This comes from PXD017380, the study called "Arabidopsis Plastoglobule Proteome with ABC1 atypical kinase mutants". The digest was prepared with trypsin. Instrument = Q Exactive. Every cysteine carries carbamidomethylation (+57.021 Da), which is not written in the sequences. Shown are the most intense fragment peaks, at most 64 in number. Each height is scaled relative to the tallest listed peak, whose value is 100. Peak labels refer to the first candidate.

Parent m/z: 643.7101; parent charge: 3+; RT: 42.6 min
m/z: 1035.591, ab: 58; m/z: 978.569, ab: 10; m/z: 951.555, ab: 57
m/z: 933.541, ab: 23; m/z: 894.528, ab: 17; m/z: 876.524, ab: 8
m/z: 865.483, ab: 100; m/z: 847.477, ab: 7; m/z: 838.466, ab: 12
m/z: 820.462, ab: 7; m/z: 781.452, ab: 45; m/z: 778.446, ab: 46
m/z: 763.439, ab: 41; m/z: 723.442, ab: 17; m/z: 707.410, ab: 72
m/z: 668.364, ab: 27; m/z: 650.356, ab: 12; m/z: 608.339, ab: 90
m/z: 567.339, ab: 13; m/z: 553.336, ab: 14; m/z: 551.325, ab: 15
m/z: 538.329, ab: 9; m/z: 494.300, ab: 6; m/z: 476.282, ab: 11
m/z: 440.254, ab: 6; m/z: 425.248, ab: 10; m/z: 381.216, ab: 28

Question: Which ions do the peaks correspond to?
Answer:
mz,ion
381.22,y3
494.30,y4
551.33,y5
608.34,y6
707.41,y7
778.45,y8
865.48,y9
978.57,y10
1035.59,y11
668.36,b6
781.45,b7
894.53,b8
951.56,b9
476.28,b9++
847.48,y9-H2O
650.36,b6-H2O
763.44,b7-H2O
876.52,b8-H2O
933.54,b9-H2O
567.34,b11-H2O++
440.25,internal VKPD
538.33,internal PDVLL

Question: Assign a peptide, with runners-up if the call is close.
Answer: EVKPDVLLGLSAVGGLFSK - 0.99

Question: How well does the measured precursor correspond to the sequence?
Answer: The calculated m/z equals 643.7067; accordingly, the error equals +5.3 ppm.

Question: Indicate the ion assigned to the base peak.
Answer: Peak m/z 865.483 -> y9: the last 9 residues (SAVGGLFSK), charge 1+.

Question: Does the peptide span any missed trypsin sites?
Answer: No site was missed.